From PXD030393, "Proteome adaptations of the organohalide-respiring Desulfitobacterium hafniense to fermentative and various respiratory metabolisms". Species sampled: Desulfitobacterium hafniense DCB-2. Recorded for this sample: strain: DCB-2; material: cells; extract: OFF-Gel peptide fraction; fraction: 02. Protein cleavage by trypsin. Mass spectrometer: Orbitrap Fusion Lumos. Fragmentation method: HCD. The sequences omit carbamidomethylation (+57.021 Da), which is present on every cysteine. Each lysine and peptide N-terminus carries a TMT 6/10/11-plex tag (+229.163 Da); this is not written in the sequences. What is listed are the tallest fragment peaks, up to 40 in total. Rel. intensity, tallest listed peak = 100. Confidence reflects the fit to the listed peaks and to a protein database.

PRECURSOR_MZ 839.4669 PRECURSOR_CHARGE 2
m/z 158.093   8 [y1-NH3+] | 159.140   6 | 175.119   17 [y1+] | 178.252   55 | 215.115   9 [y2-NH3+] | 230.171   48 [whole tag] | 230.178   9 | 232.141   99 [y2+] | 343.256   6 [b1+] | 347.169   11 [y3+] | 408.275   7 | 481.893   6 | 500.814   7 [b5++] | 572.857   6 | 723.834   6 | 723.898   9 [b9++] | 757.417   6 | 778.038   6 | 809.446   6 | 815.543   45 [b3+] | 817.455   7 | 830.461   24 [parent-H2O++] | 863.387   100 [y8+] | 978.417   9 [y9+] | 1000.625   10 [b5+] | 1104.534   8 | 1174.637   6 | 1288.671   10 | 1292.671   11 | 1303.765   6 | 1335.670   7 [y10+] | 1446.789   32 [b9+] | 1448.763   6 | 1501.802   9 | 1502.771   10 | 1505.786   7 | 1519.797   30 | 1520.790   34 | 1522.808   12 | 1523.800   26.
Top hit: IKDGQTTEDGR
Match probability: 99%
Formula: C64[13C]8H122N18[15N]2O25
Monoisotopic mass: 1676.9099 Da
Mass error: +5.6 ppm
Bond coverage: 7 of 10
Protein: NADH dehydrogenase (Ubiquinone) 24 kDa subunit (Dhaf_1396, B8G2D4)
Taxon: Desulfitobacterium hafniense
Precursor neutral mass: 1676.919 Da
Order not fixed by the main ion series: G4-Q5, T6-E8